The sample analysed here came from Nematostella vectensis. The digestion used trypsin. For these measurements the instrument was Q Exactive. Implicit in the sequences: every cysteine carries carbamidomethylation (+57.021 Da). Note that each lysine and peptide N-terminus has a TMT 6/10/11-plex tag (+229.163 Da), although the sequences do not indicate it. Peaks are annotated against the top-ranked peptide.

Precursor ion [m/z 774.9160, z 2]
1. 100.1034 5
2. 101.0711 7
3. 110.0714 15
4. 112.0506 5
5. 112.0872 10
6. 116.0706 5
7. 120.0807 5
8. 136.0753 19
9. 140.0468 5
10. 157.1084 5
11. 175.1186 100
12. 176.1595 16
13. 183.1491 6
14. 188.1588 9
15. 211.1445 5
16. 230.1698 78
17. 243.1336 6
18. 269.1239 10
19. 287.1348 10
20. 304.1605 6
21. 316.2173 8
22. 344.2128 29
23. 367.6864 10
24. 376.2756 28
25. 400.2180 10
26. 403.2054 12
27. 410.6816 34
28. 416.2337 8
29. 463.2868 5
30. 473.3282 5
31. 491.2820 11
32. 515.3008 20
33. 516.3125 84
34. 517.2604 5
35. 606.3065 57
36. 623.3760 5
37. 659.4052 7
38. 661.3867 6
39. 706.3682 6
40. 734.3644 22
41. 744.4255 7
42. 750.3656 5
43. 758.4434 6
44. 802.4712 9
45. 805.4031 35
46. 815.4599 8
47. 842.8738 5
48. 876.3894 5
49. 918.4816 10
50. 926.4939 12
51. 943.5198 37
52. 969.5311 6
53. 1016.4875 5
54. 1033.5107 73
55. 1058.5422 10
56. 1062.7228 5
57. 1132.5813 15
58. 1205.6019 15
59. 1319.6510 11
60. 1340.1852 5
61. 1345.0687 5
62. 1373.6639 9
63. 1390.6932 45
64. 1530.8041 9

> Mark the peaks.
175.1186 (y1), 304.1605 (y2), 516.3125 (y4), 744.4255 (y6), 815.4599 (y7), 943.5198 (y8), 1058.5422 (y9), 1205.6019 (y10), 344.2128 (b1), 491.2820 (b2), 606.3065 (b3), 734.3644 (b4), 805.4031 (b5), 918.4816 (b6), 1033.5107 (b7), 1132.5813 (b8), 157.1084 (y1-H2O), 287.1348 (y2-NH3), 400.2180 (y3-NH3), 926.4939 (y8-NH3), 1016.4875 (b7-NH3), 316.2173 (a1), 463.2868 (a2), 706.3682 (a4), 243.1336 (internal-LE), 101.0711 (Imm-Q), 112.0872 (Imm-R-NH3), 120.0807 (Imm-F), 230.1698 (whole tag)

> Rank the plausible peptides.
NFDQAIDVLER (0.99)

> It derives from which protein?
UDP-N-acetylglucosamine--peptide N-acetylglucosaminyltransferase SPINDLY (NEMVEDRAFT_v1g107690, A7S7J9), residues 391 to 401.